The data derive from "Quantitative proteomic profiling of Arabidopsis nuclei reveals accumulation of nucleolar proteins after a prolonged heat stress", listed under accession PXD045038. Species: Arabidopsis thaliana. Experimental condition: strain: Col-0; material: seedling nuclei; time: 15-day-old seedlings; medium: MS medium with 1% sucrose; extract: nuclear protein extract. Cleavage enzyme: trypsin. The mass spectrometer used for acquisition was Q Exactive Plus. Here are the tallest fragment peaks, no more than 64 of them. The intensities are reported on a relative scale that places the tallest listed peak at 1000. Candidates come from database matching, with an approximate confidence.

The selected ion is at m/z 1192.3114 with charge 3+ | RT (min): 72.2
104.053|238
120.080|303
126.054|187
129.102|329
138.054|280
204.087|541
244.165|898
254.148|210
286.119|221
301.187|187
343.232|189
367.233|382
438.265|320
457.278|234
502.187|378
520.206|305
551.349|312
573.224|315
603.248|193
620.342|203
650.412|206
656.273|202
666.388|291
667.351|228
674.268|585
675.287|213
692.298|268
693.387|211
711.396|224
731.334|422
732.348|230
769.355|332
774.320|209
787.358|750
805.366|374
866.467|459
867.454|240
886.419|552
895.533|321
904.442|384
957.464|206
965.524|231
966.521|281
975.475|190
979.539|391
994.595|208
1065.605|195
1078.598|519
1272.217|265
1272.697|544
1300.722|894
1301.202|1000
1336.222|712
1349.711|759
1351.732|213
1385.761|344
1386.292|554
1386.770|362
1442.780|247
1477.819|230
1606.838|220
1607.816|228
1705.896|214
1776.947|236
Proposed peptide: ATMTDATLVAGPTLTGLALAVEKPGSFIVEYNVPK, 0.90
PTMs: none
Chemical formula: C162H264N38O50S
Precursor error: +3.3 ppm
Explained intensity: 51%
Backbone bonds with an ion: 15 of 34
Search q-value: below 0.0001
Order not fixed by the main ion series: A1-D5, A6-T7, P12-L19, P24-E30, P34-K35
Marked peaks: 104.053 immonium M, 120.080 immonium F, 129.102 y1-H2O+, 244.165 y2+, 286.119 b3-H2O+, 343.232 y3+, 457.278 y4+, 502.187 b5-H2O+, 520.206 b5+, 573.224 b6-H2O+, 620.342 y5+, 674.268 b7-H2O+, 692.298 b7+, 732.348 y6-NH3+, 787.358 b8-H2O+, 805.366 b8+, 886.419 b9-H2O+, 904.442 b9+, 957.464 b10-H2O+, 975.475 b10+, 1272.217 y24++, 1300.722 y25++, 1336.222 y26++, 1349.711 y12+, 1385.761 y27++, 1477.819 y13+, 1606.838 y14+, 1607.816 b32-H2O++, 1705.896 y15+, 1776.947 y16+